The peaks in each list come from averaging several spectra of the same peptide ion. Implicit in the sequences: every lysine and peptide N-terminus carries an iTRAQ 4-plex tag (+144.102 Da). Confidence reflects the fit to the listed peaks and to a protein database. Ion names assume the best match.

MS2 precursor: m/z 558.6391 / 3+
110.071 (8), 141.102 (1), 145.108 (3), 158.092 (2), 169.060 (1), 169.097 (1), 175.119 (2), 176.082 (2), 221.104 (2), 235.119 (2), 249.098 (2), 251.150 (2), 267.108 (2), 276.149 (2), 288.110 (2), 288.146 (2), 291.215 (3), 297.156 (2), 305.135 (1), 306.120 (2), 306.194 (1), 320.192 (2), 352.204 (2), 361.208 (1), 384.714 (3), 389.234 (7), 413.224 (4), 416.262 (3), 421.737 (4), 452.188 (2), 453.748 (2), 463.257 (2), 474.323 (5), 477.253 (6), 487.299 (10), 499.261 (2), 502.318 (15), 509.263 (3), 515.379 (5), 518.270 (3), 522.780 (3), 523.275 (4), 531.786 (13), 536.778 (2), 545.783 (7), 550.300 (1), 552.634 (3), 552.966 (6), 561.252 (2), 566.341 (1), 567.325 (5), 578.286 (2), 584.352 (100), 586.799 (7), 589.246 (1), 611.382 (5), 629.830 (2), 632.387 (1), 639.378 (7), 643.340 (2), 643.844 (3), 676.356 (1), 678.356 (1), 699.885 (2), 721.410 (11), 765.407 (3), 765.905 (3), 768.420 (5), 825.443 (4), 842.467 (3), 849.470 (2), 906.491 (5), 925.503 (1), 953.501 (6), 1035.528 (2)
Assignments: 110.071 immonium H | 141.102 internal PA-CO | 145.108 tag ion | 158.092 y1-NH3 | 169.097 internal PA | 175.119 y1 | 235.119 internal HP | 249.098 internal HE-H2O | 251.150 internal LH | 267.108 internal HE | 276.149 b1 | 297.156 internal PAQ | 320.192 b4^2 | 361.208 y6^2 | 384.714 b5^2 | 389.234 b2 | 413.224 b6^2 | 416.262 y3 | 452.188 internal HEGQ | 453.748 y8^2 | 474.323 a3 | 477.253 b7^2 | 487.299 y4 | 502.318 b3 | 509.263 y9-H2O^2 | 518.270 y9^2 | 536.778 b8-H2O^2 | 545.783 b8^2 | 552.634 prec-H2O^3 | 552.966 prec-NH3^3 | 567.325 y5-NH3 | 578.286 y10-NH3^2 | 584.352 y5 | 586.799 y10^2 | 611.382 a4 | 629.830 b10^2 | 639.378 b4 | 643.340 y11^2 | 643.844 y11^2 isotope | 699.885 y12^2 | 721.410 y6 | 768.420 b5 | 825.443 b6 | 849.470 y7 | 906.491 y8 | 925.503 a7 | 953.501 b7 | 1035.528 y9
Peptide call: MLLHEGQHPAQLR
Certainty: near certain
Calculated monoisotopic mass: 1672.8953 Da; Matched intensity: 81%; Bonds covered: 11 of 12; Residues whose order the peaks leave open: Q11-L12

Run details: The sample was obtained from Plasmodium falciparum. MS2 fragmentation method: HCD.